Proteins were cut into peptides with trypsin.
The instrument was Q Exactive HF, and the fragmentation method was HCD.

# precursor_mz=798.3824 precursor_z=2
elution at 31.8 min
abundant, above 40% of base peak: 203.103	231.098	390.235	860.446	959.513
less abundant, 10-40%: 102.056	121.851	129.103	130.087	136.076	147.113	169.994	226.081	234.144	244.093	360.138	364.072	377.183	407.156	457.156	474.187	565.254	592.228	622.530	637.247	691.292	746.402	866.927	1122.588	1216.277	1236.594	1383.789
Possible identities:
1. TEENYVNGALDGVSK (prob. 99%)
Precursor error: +1.7 ppm
Intensity explained: 82%
Backbone bonds with an ion: 9 of 14
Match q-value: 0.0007
Precursor neutral mass: 1594.750 Da
Residues whose order the peaks leave open: T1-E2, G8-D11, G12-V13
Ions assigned: 147.113 (y1); 234.144 (y2); 390.235 (y4); 746.402 (y8); 860.446 (y9); 959.513 (y10); 1122.588 (y11); 231.098 (b2); 360.138 (b3); 474.187 (b4); 637.247 (b5); 129.103 (y1-H2O); 130.087 (y1-NH3); 457.156 (b4-NH3); 203.103 (a2); 226.081 (int. EN-H2O); 244.093 (int. EN); 377.183 (int. NYV); 407.156 (int. ENY); 102.056 (imm(E)); 136.076 (imm(Y))